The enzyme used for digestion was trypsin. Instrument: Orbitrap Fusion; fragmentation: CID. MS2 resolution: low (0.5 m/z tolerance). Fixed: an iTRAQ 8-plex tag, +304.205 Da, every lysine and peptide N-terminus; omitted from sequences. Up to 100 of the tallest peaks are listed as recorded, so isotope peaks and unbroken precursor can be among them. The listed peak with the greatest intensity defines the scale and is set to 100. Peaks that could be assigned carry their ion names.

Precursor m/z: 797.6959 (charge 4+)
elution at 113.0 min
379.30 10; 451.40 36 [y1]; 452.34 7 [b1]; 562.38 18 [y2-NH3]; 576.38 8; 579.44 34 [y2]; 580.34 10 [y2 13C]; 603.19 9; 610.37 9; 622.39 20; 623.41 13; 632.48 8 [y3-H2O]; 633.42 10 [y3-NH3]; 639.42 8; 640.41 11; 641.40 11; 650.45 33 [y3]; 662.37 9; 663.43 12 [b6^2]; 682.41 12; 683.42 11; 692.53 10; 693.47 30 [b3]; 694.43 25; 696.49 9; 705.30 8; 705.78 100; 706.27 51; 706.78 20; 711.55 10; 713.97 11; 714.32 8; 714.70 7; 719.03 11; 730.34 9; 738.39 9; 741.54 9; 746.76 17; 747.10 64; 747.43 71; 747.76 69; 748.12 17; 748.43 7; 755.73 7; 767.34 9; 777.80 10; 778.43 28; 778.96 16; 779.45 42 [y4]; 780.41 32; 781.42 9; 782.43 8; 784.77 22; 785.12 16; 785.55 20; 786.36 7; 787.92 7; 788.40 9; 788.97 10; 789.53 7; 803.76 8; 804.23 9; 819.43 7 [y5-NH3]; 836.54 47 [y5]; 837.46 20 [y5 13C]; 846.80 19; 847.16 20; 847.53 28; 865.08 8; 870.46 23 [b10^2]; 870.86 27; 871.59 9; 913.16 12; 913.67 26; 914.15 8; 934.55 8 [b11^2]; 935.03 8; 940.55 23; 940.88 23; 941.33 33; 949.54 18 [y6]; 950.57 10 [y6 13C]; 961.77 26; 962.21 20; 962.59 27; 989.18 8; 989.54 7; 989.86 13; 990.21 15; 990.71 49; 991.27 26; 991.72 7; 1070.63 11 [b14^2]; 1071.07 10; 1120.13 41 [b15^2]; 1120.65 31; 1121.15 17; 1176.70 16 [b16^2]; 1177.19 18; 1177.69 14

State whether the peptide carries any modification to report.
No, there is none to report.

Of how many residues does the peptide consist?
Number of residues: 21.

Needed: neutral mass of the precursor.
That works out to 3186.754 Da: (m/z − 1.00728) × 4.

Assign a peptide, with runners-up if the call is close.
FIQSLKDDPSQSANVLGEAQK
Est. probability: 99%

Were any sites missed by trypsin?
1, on the C-terminal side of K6.

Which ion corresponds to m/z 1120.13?
m/z 1120.13 = b15^2; the first 15 residues (FIQSLKDDPSQSANV), charge 2+.

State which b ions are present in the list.
b1, b3, b6, b10, b11, b14, b15 and b16.